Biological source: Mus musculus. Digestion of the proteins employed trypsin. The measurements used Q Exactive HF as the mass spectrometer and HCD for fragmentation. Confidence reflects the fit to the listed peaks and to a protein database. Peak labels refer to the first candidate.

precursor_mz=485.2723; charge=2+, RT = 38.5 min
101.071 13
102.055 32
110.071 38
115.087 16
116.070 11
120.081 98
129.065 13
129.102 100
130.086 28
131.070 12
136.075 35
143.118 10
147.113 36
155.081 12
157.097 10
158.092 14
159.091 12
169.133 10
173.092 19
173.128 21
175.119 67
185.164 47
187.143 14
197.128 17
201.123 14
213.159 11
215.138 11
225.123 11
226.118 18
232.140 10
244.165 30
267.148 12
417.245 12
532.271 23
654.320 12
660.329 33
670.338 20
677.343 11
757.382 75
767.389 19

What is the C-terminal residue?
The residue is arginine (R).

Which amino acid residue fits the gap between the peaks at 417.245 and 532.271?
Spacing 115.026 -> aspartate (D), residue mass 115.027.

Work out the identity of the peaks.
175.12 y1
417.25 y3
532.27 y4
660.33 y5
757.38 y6
213.16 b2
158.09 y1-17
185.16 a2
101.07 imm Q
102.06 imm E

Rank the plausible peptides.
VLPQDLER
Posterior probability: 99%
Other candidates: none